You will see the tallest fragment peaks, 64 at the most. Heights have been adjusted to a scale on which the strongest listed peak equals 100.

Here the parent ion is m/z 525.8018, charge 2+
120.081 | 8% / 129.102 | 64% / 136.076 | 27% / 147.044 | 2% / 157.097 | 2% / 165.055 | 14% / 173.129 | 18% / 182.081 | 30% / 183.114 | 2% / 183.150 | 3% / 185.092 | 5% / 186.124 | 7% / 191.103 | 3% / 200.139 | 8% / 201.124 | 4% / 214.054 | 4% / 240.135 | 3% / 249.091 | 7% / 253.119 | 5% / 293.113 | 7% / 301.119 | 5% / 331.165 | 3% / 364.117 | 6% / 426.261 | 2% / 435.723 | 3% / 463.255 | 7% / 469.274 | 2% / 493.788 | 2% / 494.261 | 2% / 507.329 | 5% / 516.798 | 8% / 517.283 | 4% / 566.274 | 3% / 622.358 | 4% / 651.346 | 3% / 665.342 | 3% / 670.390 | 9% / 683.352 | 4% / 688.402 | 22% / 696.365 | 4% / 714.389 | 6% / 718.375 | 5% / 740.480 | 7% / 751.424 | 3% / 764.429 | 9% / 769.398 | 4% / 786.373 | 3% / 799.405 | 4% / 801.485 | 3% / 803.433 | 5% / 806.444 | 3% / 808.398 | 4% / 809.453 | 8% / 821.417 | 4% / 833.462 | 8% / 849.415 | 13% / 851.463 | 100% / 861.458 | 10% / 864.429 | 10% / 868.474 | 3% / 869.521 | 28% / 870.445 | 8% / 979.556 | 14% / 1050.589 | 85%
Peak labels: y1 +Y = 182.08; y5 = 651.35; y6 +L = 764.43; y7 +S = 851.46; y8 +K = 979.56; b2 +AK = 200.14; b7 = 740.48; b8 +E = 869.52; y2-H2O = 293.11; b2-NH3 = 183.11; b8-H2O++ = 426.26; precursor-H2O++ = 516.80; precursor-NH3++ = 517.28; precursor = 1050.59; imm. Y = 136.08
Candidate peptides:
- AKSLRIAEY (high)
Calculated monoisotopic mass: 1049.5869 Da
Bonds covered: 6 of 8
From protein: Isocitrate dehydrogenase [NAD] subunit gamma, mitochondrial (IDH3G, P51553)
Location: 195-203
Organism: Homo sapiens
Observed mass: 1049.589 Da
Probable second peptide in the scan: TM[Oxidation]DPKPLAY, 2+, precursor 526.26. Ions: b2 = 249.09; y2 = 253.12; b3 = 364.12; y4 = 463.26; y6 = 688.40; b7 = 799.41; y7 = 803.43; b8 = 870.45

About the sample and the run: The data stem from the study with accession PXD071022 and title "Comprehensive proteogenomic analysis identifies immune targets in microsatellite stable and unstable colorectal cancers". Sample species: Homo sapiens. Sample details: material: primary tumor tissue (colon); clinical group: colorectal adenocarcinoma; extract: HLA class I peptides (W6/32 immunoprecipitation). Protease: none. Acquisition instrument: Orbitrap Ascend.